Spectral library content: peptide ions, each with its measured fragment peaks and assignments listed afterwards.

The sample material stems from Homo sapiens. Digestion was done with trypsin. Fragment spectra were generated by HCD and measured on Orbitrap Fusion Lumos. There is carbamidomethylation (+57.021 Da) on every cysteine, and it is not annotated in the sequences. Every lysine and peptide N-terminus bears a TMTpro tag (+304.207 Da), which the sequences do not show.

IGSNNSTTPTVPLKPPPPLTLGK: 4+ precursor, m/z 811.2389
171.1125	51 [int(LG)]
178.4049	311
178.4117	279
181.0967	192 [int(TP-H2O)]
185.0916	80
199.1072	69 [int(TP)]
230.1697	65
280.1650	87
282.1443	75
305.2140	209 [intact tag]
322.2267	57
388.2878	278
395.7224	136
418.2987	193 [b1]
430.2335	103
439.2387	114
451.3200	190 [y1]
463.2398	51
471.7519	180
472.2476	50
475.3201	74 [b2]
480.7573	89
502.3019	84 [int(PPPPL)]
508.3417	432 [y2]
515.3351	401 [y7++]
522.2758	77
522.7695	73
531.2811	407
562.3518	98 [b3]
563.8615	252 [y8++]
564.4042	52
574.3886	262
585.3394	58
612.3881	811 [y9++]
615.4515	89
621.4255	141 [y3]
622.7412	62 [y12+++]
643.4465	734 [int(PLK)]
671.4409	61
676.3950	215 [b4]
722.4733	175 [y4]
790.4379	200 [b5]
828.5394	107 [y10++]
877.4700	166 [b6]
932.6106	172 [y6]
933.6082	645 [y12++]
940.6155	329 [int(PTVPLK)]
960.5072	137 [b7-H2O]
978.5179	256 [b7]
996.0942	72
1010.0906	397 [b14++]
1029.6630	463 [y7]
1035.5422	75
1051.5697	64 [a8]
1061.5547	173 [b8-H2O]
1079.5651	571 [b8]
1082.1912	97 [y15++]
1126.7158	299 [y8]
1222.7667	65
1223.7687	1000 [y9]
1259.6560	59 [b10-H2O]
1277.6664	75 [b10]
1358.7222	54 [b11-H2O]
1376.7347	156 [b11]
Probability: 99%

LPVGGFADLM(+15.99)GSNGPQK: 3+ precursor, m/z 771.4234
120.0808	137 [imm. F]
136.0758	19
178.4079	1000
178.4137	17
178.4171	16
180.1016	18
205.0639	20 [int(M(+15.99)G)]
230.1698	21
305.2141	54 [intact tag]
323.2248	17
334.1393	21 [int(FAD)]
336.2242	15
338.7194	107 [y3++]
364.7348	42
388.2874	49
390.3035	46 [a1]
391.1604	19 [int(GFAD)]
417.2959	15
418.2986	304 [b1]
438.2689	33
448.1824	41
451.3198	248 [y1]
474.2894	18
529.2762	21 [int(PVGGFA)]
562.3519	39 [y2-NH3]
579.3785	52 [y2]
586.4242	16 [a3]
614.4194	141 [b3]
639.4146	18
644.3039	45
671.4409	61 [b4]
676.4309	176 [y3]
728.4625	182 [b5]
733.4526	166 [y4]
737.4150	24
740.9291	17
753.9169	21
757.3858	16
762.9233	469
804.3564	16
806.4431	35
813.4443	15
830.4711	16 [y5-NH3]
847.4940	44 [y5]
847.5411	19 [a6]
875.5313	57 [b6]
886.4291	31
934.5297	16 [y6]
946.5666	42 [b7]
974.5202	46 [y7-NH3]
991.5472	58 [y7]
1061.5940	181 [b8]
1174.6787	51 [b9]
1363.7063	55
1367.7112	25
1368.7125	44
1369.7179	47
1380.7184	16
1381.7156	24
1382.7170	25
1386.7324	25
1387.7323	32
1820.8723	20
1886.1721	16
Probability: 99%

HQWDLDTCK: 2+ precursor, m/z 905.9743
158.7387	12
172.1860	12
178.4067	1000
178.4132	134
182.2437	14
199.7910	12
211.4153	13
228.6671	14
230.1698	66
232.1770	15
233.1794	18
243.6403	13
248.1931	14
270.1462	12
278.2783	12
301.6406	12
305.2143	46 [intact tag]
365.3202	12
388.2892	19
388.9302	12
414.2786	53 [a1]
442.2736	130 [b1]
451.3198	49 [y1]
459.3008	17
463.5951	13
474.3505	12
506.2011	12
529.6829	13
542.3381	27 [a2]
570.3327	106 [b2]
598.9518	12
611.3507	28 [y2]
635.1367	12
712.3987	112 [y3]
753.8694	32
756.4117	54 [b3]
827.4252	49 [y4]
841.9756	17
871.4382	121 [b4]
873.9748	35
896.9692	26 [precursor-H2O++]
929.4391	16
929.4966	17
940.5089	82 [y5]
984.5215	44 [b5]
1055.5369	69 [y6]
1084.5929	14
1099.5486	124 [b6]
1104.3682	13
1241.6180	75 [y7]
1352.6442	36 [y8-NH3]
1360.6282	24 [b8]
1369.6746	61 [y8]
1378.6355	17
1506.7334	32
1581.7797	29
1632.7814	21
1636.7998	19
1638.7911	16
1648.8115	48
1649.8049	123
1653.8105	58
1654.8146	115
1821.8146	42
Probability: 99%

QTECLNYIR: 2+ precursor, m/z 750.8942
136.0759	84 [imm. Y]
149.4795	61
149.4894	73
149.4946	72
149.4995	71
149.5046	89
149.5093	64
149.5143	153
149.5195	111
149.5244	252
149.5298	259
149.5345	270
149.5399	669
149.5457	679
149.5511	291
149.5559	272
149.5613	262
149.5663	153
149.5714	160
149.5764	74
149.5811	94
149.5863	74
149.5911	77
149.5963	76
149.6062	65
149.6160	52
175.1190	245 [y1]
178.4089	424
230.1701	98
233.1802	65
271.1765	55 [y2-NH3]
305.2145	80 [intact tag]
323.2249	55
433.2733	143 [b1]
548.2828	51 [y4-NH3]
607.2955	52
663.3632	123 [b3]
718.9337	52
732.3837	59
742.3808	82 [precursor-NH3++]
823.3925	136 [b4]
838.4222	167 [y6]
936.4762	92 [b5]
967.4648	72 [y7]
968.5495	84
1050.5175	216 [b6]
1068.5111	201 [y8]
1213.5800	109 [b7]
1268.6028	52
1271.6136	128
1322.6138	95
1323.6151	102
1325.6261	61
1326.6334	83
1327.6322	86
1328.6342	127
1338.6412	157
1339.6392	713
1339.7284	79
1340.6393	1000
1343.6495	632
1345.6569	937
1368.6342	69
1370.6401	71
Probability: 99%